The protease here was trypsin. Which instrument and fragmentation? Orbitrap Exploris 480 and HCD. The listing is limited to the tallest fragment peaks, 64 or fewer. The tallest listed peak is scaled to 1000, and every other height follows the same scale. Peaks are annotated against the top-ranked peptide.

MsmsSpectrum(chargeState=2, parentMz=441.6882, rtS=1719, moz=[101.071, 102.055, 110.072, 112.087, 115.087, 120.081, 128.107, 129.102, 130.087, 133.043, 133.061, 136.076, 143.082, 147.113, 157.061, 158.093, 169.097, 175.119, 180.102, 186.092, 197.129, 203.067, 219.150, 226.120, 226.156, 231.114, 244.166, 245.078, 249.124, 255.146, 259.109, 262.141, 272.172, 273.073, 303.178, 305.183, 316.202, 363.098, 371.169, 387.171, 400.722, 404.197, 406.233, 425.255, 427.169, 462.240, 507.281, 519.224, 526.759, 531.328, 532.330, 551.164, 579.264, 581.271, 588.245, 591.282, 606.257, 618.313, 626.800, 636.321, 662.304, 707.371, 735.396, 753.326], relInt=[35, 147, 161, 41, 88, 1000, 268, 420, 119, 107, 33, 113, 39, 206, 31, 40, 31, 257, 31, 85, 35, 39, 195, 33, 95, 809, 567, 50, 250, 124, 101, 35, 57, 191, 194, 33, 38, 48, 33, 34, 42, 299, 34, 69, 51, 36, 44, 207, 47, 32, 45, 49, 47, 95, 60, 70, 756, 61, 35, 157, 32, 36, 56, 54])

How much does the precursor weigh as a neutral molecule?
It comes to 881.362 Da, via (m/z − 1.00728) × 2.

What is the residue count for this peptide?
A total of 7 residues.

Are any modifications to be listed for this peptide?
Yep: carbamidomethylation on C5.

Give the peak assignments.
y1 +K 147.11, y2 +P 244.17, y3 +C(+57.02) 404.20, y4 +D 519.22, y5 +S 606.26, y6 +F 753.33, y1-H2O 129.10, y1-NH3 130.09, y2-H2O 226.16, y3-NH3 387.17, y5-H2O 588.25, b2-H2O 259.11, a1 102.06, a2 249.12, SD internal 203.07, SDC(+57.02) internal 363.10, imm(F) 120.08, imm(C(cam)) 133.04

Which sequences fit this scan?
1) EFSDC(+57.02)PK (confident)

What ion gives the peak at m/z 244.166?
The identity of the m/z 244.166 peak is y2: the last 2 residues (PK), charge 1+.

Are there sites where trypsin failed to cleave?
None present.